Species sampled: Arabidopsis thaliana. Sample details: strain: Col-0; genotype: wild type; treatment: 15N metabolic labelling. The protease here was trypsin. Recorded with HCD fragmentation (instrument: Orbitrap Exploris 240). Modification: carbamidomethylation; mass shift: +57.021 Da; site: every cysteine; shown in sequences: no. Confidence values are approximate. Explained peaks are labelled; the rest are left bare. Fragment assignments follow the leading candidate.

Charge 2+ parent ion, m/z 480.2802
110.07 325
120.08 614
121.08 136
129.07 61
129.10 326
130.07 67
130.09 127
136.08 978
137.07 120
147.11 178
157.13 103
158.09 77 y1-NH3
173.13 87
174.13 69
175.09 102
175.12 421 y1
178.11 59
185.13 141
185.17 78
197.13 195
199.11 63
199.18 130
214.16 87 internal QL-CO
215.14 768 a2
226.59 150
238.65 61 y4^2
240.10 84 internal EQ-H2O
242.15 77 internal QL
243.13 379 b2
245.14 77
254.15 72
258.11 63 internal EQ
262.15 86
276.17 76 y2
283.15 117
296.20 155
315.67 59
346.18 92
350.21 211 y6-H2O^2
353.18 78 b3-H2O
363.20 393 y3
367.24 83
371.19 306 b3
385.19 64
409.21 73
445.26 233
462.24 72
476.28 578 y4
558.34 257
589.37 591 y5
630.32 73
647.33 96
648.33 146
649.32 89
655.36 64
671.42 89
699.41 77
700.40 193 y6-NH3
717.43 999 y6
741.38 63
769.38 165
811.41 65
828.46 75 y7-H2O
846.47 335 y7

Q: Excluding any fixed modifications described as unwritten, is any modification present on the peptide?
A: No modification to report.

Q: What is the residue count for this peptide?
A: Peptide length = 8 residues.

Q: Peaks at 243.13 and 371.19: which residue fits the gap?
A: Spacing 128.06 -> glutamine (Q), residue mass 128.06.

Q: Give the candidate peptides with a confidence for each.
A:
* LEQLLSTR (prob. 0.99)

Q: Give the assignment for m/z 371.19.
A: The ion at m/z 371.19 is b3, corresponding to the first 3 residues (LEQ), charge 1+.

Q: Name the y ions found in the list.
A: y1, y2, y3, y4, y5, y6 and y7.

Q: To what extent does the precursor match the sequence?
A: The calculated m/z equals 480.2796; accordingly, the error equals +1.1 ppm.

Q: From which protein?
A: DNA gyrase subunit A, chloroplastic/mitochondrial (GYRA, Q9CAF6), residues 549 to 556 (other genes whose proteins hold it: 1).